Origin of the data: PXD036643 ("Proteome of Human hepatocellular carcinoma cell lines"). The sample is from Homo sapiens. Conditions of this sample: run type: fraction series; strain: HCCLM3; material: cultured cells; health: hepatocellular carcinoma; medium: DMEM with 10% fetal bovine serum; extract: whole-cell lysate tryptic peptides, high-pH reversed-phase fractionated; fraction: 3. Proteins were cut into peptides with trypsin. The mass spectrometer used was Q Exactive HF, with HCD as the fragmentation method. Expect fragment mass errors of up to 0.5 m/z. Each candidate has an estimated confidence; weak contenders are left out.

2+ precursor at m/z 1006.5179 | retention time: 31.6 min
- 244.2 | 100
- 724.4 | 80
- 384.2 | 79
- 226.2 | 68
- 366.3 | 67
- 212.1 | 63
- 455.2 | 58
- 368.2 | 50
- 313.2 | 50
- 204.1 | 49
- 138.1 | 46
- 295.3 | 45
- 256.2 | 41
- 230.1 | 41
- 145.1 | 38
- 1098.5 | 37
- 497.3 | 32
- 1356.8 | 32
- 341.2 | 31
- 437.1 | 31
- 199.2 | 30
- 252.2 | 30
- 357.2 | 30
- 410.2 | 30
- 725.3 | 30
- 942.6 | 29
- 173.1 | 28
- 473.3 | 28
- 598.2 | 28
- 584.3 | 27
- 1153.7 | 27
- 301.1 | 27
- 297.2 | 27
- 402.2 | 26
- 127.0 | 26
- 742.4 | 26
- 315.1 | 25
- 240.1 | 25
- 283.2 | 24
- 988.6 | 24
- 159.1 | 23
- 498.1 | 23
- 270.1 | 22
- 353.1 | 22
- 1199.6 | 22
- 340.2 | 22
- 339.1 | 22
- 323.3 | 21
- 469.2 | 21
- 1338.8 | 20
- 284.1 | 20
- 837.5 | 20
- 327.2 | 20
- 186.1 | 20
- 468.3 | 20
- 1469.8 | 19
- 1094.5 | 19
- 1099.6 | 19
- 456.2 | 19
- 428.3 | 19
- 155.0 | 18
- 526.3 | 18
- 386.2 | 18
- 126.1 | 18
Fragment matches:
* 159.1 = b2
* 212.1 = b3-H2O
* 226.2 = y2-H2O
* 230.1 = b3
* 244.2 = y2
* 283.2 = b4-H2O
* 301.1 = b4
* 339.1 = y3-H2O
* 340.2 = y3-NH3
* 357.2 = y3
* 384.2 = b5-H2O
* 402.2 = b5
* 455.2 = b6-H2O
* 456.2 = b6-H2O isotope
* 473.3 = b6
* 526.3 = b7-H2O
* 584.3 = y6-H2O
* 724.4 = b9-H2O
* 725.3 = b9-H2O isotope
* 742.4 = b9
* 1098.5 = y11
* 1099.6 = y11 isotope
* 1153.7 = b14
* 1199.6 = y12
Peptide: ASAATAAPTATPAAQESGTIPK 99%
Theoretical neutral mass: 2011.0222 Da | Precursor mass error: -0.5 ppm | Bonds covered: 11 of 21 | Taxon: Homo sapiens | Precursor neutral mass: 2011.021 Da | Peptide ends: one end was not made by the enzyme